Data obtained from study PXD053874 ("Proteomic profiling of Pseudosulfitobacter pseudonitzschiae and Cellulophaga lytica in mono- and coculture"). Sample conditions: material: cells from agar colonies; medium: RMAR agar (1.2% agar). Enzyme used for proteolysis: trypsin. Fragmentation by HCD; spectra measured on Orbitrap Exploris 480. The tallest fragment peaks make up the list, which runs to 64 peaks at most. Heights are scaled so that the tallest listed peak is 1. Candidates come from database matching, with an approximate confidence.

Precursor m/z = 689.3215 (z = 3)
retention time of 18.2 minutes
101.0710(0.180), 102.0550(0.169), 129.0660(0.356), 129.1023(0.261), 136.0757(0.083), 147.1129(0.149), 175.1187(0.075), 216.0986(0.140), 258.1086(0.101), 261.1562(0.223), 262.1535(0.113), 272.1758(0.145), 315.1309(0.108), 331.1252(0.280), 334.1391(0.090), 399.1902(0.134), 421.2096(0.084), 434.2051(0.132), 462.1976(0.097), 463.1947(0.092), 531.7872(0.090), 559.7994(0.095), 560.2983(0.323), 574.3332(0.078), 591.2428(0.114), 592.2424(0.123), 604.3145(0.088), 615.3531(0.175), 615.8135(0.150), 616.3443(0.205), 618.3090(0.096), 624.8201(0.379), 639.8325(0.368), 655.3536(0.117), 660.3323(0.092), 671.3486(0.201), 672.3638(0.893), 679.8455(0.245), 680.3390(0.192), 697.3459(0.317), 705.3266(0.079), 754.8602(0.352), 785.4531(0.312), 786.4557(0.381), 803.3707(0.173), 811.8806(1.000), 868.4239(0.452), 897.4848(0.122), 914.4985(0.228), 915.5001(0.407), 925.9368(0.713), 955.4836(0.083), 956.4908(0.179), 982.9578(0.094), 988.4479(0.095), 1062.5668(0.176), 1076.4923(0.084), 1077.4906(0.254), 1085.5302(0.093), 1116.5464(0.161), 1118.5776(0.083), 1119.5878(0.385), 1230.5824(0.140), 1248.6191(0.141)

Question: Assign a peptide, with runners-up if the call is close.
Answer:
  TNDLNDDATLQYQNERR [very strong]

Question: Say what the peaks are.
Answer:
immonium Q	101.0710
immonium E	102.0550
immonium Y	136.0757
y_1	175.1187
b_2	216.0986
b_3	331.1252
y_9(2+)	604.3145
y_10(2+)	639.8325
y_11(2+)	697.3459
y_12(2+)	754.8602
y_13-17(2+)	803.3707
y_13(2+)	811.8806
y_14(2+)	868.4239
y_15(2+)	925.9368
y_16(2+)	982.9578
Further peaks fit a co-eluting peptide: GAEGFEIGPKENK (2+, m/z 688.35): b_2 129.0660, y_1 147.1129, b_3 258.1086, y_2 261.1562, b_4 315.1309, b_5 462.1976, b_6 591.2428, y_6 672.3638, y_7 785.4531, y_8 914.4985